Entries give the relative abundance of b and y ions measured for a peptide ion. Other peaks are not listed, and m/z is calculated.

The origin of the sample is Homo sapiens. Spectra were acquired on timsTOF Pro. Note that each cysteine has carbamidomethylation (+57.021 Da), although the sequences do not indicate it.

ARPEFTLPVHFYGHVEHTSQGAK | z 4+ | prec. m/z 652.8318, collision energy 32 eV
218.150:39.3 "y2"
228.146:28.6 "b2"
275.171:25.2 "y3"
351.682:45.1 "b6^2+"
364.688:36.4 "y7^2+"
403.230:12.6 "y4"
408.224:35.0 "b7^2+"
429.209:100.0 "y8^2+"
454.241:20.9 "b4"
456.751:39.8 "b8^2+"
478.743:28.6 "y9^2+"
490.262:47.6 "y5"
547.273:40.8 "y10^2+"
574.814:44.7 "b10^2+"
575.784:60.7 "y11^2+"
591.310:75.7 "y6"
601.309:52.0 "b5"
648.348:32.0 "b11^2+"
657.315:33.5 "y12^2+"
702.357:36.4 "b6"
728.369:47.1 "y7"
729.880:21.4 "b12^2+"
730.849:37.4 "y13^2+"
758.391:23.8 "b13^2+"
799.379:50.5 "y14^2+"
815.441:76.2 "b7"
826.920:45.6 "b14^2+"
848.913:41.7 "y15^2+"
857.411:34.0 "y8"
897.440:77.2 "y16^2+"
940.976:26.7 "b16^2+"
956.480:11.7 "y9"
1004.505:28.1 "y18^2+"
1011.562:32.0 "b9"
1078.040:13.6 "y19^2+"
1093.538:30.6 "y10"
1103.545:10.7 "b19^2+"
1148.621:22.8 "b10"
1150.560:25.2 "y11"
1460.692:27.2 "y13"

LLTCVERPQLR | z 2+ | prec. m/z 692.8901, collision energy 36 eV
328.223:55.8 "b3"
416.262:54.1 "y3"
513.314:100.0 "y4"
587.322:9.8 "b5"
669.415:50.8 "y5"
716.365:50.0 "b6"
798.458:50.0 "y6"
872.466:32.8 "b7"
1158.605:8.2 "y9"

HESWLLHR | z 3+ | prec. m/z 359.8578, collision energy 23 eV
267.109:56.5 "b2"
312.178:50.7 "y2"
354.141:32.9 "b3"
425.262:100.0 "y3"
538.346:23.2 "y4"
540.220:53.1 "b4"
653.304:18.8 "b5"
724.425:10.1 "y5"

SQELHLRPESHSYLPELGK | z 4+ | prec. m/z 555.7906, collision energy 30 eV
204.134:100.0 "y2"
317.218:59.8 "y3"
345.140:48.6 "b3"
432.738:62.6 "b7^2+"
446.261:49.5 "y4"
458.225:48.6 "b4"
522.280:40.2 "y9^2+"
543.314:97.2 "y5"
545.786:24.3 "b9^2+"
589.302:67.3 "b10^2+"
630.317:89.7 "y11^2+"
656.398:27.1 "y6"
657.831:45.8 "b11^2+"
678.843:53.3 "y12^2+"
708.367:20.6 "b6"
756.894:43.0 "y13^2+"
782.879:78.5 "b13^2+"
864.469:72.0 "b7"
881.965:75.7 "y15^2+"
906.493:68.2 "y8"
952.469:24.3 "b16^2+"
1037.521:28.0 "b18^2+"
1090.564:28.0 "b9"
1177.596:31.8 "b10"

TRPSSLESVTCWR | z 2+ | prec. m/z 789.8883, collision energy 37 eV
258.156:100.0 "b2"
355.209:44.2 "b3"
442.241:36.4 "b4"
529.273:39.5 "b5"
622.277:60.4 "y4"
642.357:71.3 "b6"
721.345:38.0 "y5"
771.400:52.0 "b7"
808.377:45.7 "y6"
858.432:34.9 "b8"
937.420:50.4 "y7"
957.500:8.5 "b9"
1050.504:21.7 "y8"
1058.548:27.1 "b10"
1137.536:20.2 "y9"
1218.578:7.8 "b11"
1224.568:52.7 "y10"
1321.620:50.4 "y11"
1404.658:7.8 "b12"

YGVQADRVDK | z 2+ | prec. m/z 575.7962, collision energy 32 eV
221.092:12.3 "b2"
262.140:18.6 "y2"
320.160:19.9 "b3"
361.208:16.3 "y3"
448.219:20.4 "b4"
517.309:25.5 "y4"
519.256:9.0 "b5"
632.336:23.7 "y5"
634.283:8.9 "b6"
703.373:91.8 "y6"
790.384:1.8 "b7"
831.432:100.0 "y7"
889.453:7.8 "b8"
930.500:6.3 "y8"
987.522:8.7 "y9"
1004.480:10.9 "b9"

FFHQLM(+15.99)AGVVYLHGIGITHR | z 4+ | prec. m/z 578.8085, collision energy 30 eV
312.178:29.2 "y2"
410.694:36.0 "b6^2+"
413.226:6.2 "y3"
432.203:41.6 "b3"
445.751:65.2 "y8^2+"
524.258:77.6 "b9^2+"
560.262:43.5 "b4"
583.331:86.3 "y5"
633.359:31.7 "y11^2+"
673.346:42.2 "b5"
682.893:24.2 "y12^2+"
696.415:34.2 "y6"
711.404:56.5 "y13^2+"
746.923:28.0 "y14^2+"
753.437:100.0 "y7"
808.906:19.9 "b14^2+"
820.381:30.4 "b6"
820.440:62.7 "y15^2+"
890.495:34.2 "y8"
891.418:25.5 "b7"
1003.580:41.6 "y9"
1047.508:14.3 "b9"
1166.643:25.5 "y10"

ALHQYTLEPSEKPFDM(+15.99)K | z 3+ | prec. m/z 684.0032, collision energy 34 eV
294.148:49.6 "y2"
322.187:61.8 "b3"
327.152:34.5 "y5^2+"
357.682:32.9 "b6^2+"
391.199:25.2 "y6^2+"
409.175:24.8 "y3"
450.246:87.4 "b4"
499.237:27.2 "y8^2+"
527.272:26.8 "b9^2+"
547.763:91.5 "y9^2+"
556.244:18.7 "y4"
612.284:26.0 "y10^2+"
613.309:38.6 "b5"
635.309:24.0 "b11^2+"
653.296:100.0 "y5"
668.826:14.6 "y11^2+"
699.357:8.1 "b12^2+"
714.357:35.4 "b6"
719.350:24.8 "y12^2+"
781.391:21.1 "y6"
800.882:20.7 "y13^2+"
827.441:55.7 "b7"
864.911:43.9 "y14^2+"
878.931:41.9 "b15^2+"
910.434:11.0 "y7"
933.441:29.7 "y15^2+"
956.484:28.5 "b8"
997.466:21.9 "y8"
1094.519:19.1 "y9"
1140.568:11.0 "b10"
1223.561:12.6 "y10"

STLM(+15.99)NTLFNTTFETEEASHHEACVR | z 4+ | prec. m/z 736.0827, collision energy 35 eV
253.131:31.6 "y4^2+"
274.187:38.5 "y2"
302.171:26.4 "b3"
434.218:18.2 "y3"
449.206:4.3 "b4"
498.227:27.3 "y8^2+"
505.255:18.6 "y4"
533.746:60.2 "y9^2+"
563.249:22.1 "b5"
598.267:40.3 "y10^2+"
634.298:59.3 "y5"
662.789:39.4 "y11^2+"
664.297:55.4 "b6"
713.312:59.7 "y12^2+"
771.357:27.3 "y6"
777.381:42.8 "b7"
777.834:15.1 "y13^2+"
851.368:100.0 "y14^2+"
901.892:35.1 "y15^2+"
908.416:30.7 "y7"
924.450:36.4 "b8"
952.416:27.3 "y16^2+"
995.448:23.8 "y8"
1009.437:23.8 "y17^2+"
1038.492:10.0 "b9"
1066.485:21.2 "y9"
1082.971:18.2 "y18^2+"
1139.513:10.4 "y19^2+"
1139.540:4.3 "b10"
1195.527:18.6 "y10"
1247.059:4.8 "y21^2+"
1324.570:10.4 "y11"
1425.618:9.1 "y12"

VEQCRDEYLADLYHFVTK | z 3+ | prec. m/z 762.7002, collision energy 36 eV
229.118:25.8 "b2"
248.160:33.2 "y2"
316.182:39.3 "y5^2+"
347.229:31.9 "y3"
357.177:27.1 "b3"
397.713:49.8 "y6^2+"
454.255:23.1 "y7^2+"
459.193:63.3 "b7^2+"
494.297:100.0 "y4"
511.769:23.1 "y8^2+"
540.724:30.6 "b8^2+"
547.287:58.9 "y9^2+"
597.266:60.7 "b9^2+"
603.830:43.2 "y10^2+"
631.356:45.4 "y5"
632.785:31.4 "b10^2+"
673.309:19.2 "b5"
685.361:10.9 "y11^2+"
690.298:20.1 "b11^2+"
788.336:11.8 "b6"
794.420:28.8 "y6"
885.446:24.0 "y14^2+"
896.902:18.8 "b14^2+"
907.504:37.5 "y7"
917.378:40.6 "b7"
965.462:36.3 "y15^2+"
970.436:31.4 "b15^2+"
1019.970:18.8 "b16^2+"
1022.531:75.5 "y8"
1029.491:30.1 "y16^2+"
1070.494:40.2 "b17^2+"
1080.442:26.6 "b8"
1093.568:15.7 "y9"
1094.012:20.5 "y17^2+"
1193.526:19.2 "b9"
1206.652:4.8 "y10"
1264.563:20.5 "b10"
1379.590:9.6 "b11"
1492.674:4.8 "b12"
1655.737:4.8 "b13"